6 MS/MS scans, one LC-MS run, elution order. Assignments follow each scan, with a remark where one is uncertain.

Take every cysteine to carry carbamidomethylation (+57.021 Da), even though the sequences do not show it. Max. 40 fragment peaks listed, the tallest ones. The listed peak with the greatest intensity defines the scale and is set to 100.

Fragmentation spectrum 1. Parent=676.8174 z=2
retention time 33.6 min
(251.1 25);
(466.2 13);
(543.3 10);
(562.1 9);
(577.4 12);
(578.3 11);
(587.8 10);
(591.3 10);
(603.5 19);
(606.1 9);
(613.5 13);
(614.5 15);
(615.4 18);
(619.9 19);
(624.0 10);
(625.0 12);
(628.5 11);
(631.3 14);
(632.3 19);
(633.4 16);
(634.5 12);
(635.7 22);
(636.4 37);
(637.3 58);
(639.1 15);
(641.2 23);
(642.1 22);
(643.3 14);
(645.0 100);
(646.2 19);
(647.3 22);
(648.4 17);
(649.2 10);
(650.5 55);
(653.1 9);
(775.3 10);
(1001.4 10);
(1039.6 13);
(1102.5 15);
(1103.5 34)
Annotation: y8 = 1001.4, y9 = 1102.5, b2 = 251.1
Proposed sequence: HLTVQMM(ox)AYDK - 0.75 or HLTVQM(ox)MAYDK - 0.10

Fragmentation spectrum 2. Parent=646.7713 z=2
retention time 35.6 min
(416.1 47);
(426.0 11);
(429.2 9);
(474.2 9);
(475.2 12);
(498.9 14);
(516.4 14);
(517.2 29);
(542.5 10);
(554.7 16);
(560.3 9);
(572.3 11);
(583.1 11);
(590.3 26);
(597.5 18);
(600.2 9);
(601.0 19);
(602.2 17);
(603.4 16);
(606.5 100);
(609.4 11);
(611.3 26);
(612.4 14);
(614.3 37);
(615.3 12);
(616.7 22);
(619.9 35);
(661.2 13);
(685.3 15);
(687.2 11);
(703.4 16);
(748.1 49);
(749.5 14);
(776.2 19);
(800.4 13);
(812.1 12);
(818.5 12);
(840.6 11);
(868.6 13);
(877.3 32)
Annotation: y4 = 416.1, y5 = 517.2, y7 = 703.4, b4 = 475.2, b5 = 590.3, b6 = 661.2, b7 = 776.2, b8 = 877.3, y7-18 = 685.3, y8-18 = 800.4
Proposed sequence: (pyro)-QDTFDADTPGSR - 0.90

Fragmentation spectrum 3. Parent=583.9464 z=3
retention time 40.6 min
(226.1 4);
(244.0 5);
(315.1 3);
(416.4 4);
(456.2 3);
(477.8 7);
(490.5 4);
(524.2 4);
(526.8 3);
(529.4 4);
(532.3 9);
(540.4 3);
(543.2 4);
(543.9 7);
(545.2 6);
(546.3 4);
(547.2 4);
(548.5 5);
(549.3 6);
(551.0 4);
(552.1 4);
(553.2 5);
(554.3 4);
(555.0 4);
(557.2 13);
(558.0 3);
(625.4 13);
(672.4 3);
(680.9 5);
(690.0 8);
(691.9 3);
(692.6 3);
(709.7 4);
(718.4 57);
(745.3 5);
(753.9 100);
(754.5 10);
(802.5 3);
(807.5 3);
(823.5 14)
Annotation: y3 = 416.4, y8^2 = 532.3, y9^2 = 625.4, y10^2 = 690.0, y11^2 = 718.4, y12^2 = 753.9, b2 = 244.0, b3 = 315.1, b13^2 = 802.5, b2-18 = 226.1
Proposed sequence: NEAGEWNRDVYIRQ - 0.99

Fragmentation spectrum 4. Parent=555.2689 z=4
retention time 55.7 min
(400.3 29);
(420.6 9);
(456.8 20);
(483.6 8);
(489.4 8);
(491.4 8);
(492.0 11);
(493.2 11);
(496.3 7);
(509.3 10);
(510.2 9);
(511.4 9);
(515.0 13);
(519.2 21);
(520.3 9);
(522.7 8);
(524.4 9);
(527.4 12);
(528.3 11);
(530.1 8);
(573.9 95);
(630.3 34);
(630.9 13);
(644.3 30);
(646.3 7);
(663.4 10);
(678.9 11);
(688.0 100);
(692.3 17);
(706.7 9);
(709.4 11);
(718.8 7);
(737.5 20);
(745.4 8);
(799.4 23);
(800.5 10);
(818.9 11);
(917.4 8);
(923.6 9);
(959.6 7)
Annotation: y7 = 799.4, y7^2 = 400.3, y8^2 = 456.8, y10^2 = 573.9, y11^2 = 630.3, y12^2 = 688.0, y13^2 = 737.5, y14^2 = 818.9, y16^2 = 917.4, y17^3 = 644.3, y19^3 = 692.3, b8 = 745.4, b10 = 959.6, y7+i = 800.5
Proposed sequence: GSSGPPVYVDLAYIPNHCSGK - 0.99

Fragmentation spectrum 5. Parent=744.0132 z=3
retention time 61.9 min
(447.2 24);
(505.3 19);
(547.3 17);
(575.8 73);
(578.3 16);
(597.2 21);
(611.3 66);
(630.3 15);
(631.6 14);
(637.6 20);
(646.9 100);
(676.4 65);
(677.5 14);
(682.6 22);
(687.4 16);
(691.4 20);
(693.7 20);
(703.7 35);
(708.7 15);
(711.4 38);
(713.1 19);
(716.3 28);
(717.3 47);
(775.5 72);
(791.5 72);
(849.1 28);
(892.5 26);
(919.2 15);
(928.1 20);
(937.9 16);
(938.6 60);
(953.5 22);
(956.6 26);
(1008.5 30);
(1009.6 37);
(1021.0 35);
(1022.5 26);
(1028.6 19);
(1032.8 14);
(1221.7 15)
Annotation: y6 = 676.4, y7 = 791.5, y8 = 938.6, y9 = 1009.6, y9^2 = 505.3, y14^2 = 711.4, y16^2 = 775.5, y17^2 = 849.1, y18^2 = 892.5, y19^2 = 928.1, y20^2 = 956.6, y21^2 = 1021.0, b4 = 447.2, b10 = 1022.5, b11^2 = 547.3, b12^2 = 575.8, b13 = 1221.7, b13^2 = 611.3, b14^2 = 646.9, b21^2 = 1028.6, y19-18^2 or b19^2 = 919.2, y6+i = 677.5
Proposed sequence: (ac)-M(ox)EGASFGAGRAGAAFDPVSFAR - 0.99

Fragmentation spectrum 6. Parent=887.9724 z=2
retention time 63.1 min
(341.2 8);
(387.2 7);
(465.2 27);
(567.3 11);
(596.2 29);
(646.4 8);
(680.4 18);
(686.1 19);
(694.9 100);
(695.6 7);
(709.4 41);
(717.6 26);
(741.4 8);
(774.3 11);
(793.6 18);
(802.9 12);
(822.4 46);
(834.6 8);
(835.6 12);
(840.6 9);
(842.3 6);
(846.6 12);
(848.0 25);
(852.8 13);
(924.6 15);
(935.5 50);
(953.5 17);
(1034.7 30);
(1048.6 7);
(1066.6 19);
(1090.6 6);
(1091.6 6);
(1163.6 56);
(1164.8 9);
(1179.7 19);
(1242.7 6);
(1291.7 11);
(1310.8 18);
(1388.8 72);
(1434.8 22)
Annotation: y4 = 465.2, y5 = 596.2, y6 = 709.4, y7 = 822.4, y8 = 935.5, y9 = 1034.7, y10 = 1163.6, y11 = 1291.7, y11^2 = 646.4, y12 = 1388.8, y12^2 = 694.9, y14^2 = 802.9, b4 = 387.2, b7 = 741.4, b8 = 840.6, b9 = 953.5, b10 = 1066.6, b11 = 1179.7, b12 = 1310.8, y12-18^2 = 686.1, b10-18 = 1048.6
Proposed sequence: VATDPKEVLLLMSACK - 0.99

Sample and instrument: The study's record names Mus musculus and Rattus norvegicus. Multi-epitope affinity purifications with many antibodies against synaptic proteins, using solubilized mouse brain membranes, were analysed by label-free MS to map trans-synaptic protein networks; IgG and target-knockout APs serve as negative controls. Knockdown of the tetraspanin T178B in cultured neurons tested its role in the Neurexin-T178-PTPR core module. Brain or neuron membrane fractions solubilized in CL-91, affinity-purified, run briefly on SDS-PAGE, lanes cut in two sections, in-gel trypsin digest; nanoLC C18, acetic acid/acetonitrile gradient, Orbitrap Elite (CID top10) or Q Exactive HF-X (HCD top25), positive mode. Proteins were subjected to digestion with trypsin. The spectra were recorded with CID fragmentation. Fragments were measured at unit resolution, so match them within 0.5 m/z.